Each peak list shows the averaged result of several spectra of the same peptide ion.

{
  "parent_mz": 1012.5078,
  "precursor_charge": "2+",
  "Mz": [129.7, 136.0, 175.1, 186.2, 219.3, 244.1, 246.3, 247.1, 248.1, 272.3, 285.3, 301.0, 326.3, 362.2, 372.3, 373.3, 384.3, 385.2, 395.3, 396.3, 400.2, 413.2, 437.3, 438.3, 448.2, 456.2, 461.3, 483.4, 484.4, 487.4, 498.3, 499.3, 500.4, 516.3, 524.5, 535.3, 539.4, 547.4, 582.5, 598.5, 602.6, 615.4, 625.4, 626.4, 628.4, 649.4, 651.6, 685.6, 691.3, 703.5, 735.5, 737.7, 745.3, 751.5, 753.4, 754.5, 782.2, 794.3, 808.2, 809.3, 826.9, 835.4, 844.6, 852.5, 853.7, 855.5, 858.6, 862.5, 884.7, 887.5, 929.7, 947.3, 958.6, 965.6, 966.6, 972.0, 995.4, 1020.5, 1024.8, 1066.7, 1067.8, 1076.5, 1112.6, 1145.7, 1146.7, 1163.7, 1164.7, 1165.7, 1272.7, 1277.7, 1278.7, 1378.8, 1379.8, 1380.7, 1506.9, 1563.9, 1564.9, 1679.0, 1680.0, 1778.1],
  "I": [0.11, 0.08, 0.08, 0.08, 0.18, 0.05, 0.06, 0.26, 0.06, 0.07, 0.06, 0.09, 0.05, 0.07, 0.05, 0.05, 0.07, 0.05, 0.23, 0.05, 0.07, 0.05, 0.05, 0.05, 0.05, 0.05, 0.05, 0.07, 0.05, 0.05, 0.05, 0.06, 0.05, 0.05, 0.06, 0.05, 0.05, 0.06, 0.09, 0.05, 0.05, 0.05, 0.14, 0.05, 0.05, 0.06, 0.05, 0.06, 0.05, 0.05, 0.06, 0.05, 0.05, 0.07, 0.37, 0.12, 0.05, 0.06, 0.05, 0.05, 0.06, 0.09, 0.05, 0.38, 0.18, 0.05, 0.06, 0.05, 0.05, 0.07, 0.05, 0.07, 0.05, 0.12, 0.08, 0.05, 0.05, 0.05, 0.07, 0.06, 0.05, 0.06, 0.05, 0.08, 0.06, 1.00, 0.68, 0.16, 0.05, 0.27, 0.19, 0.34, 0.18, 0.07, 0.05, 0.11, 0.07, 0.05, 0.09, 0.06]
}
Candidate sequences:
#1 VFVDGQTNPTLVQTEGYR, 99%
Modified residues: none
Chemical formula: C89H138N24O30
Calculated mass: 2023.0011 Da
Residues whose order the peaks leave open: V1-F2, T14-E15, G16-Y17
Marked peaks: 136.0: Imm-Y | 175.1: y1+ | 219.3: a2+ | 247.1: b2+ | 395.3: y3+ | 396.3: y3+ isotope | 461.3: b4+ | 582.5: y10++ | 625.4: y5+ | 626.4: y5+ isotope | 628.4: b6-H2O+ | 735.5: y6-H2O+ | 753.4: y6+ | 754.5: y6+ isotope | 852.5: y7+ | 853.7: y7+ isotope | 958.6: b9+ | 965.6: y8+ | 966.6: y8+ isotope | 1066.7: y9+ | 1067.8: y9+ isotope | 1145.7: y10-H2O+ | 1163.7: y10+ | 1164.7: y10+ isotope | 1277.7: y11+ | 1278.7: y11+ isotope | 1378.8: y12+ | 1379.8: y12+ isotope | 1506.9: y13+ | 1563.9: y14+ | 1564.9: y14+ isotope | 1679.0: y15+ | 1778.1: y16+

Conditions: The sample originates from Zea mays. Fragmentation method: HCD. Fragments were measured at unit resolution, so match them within 0.5 m/z.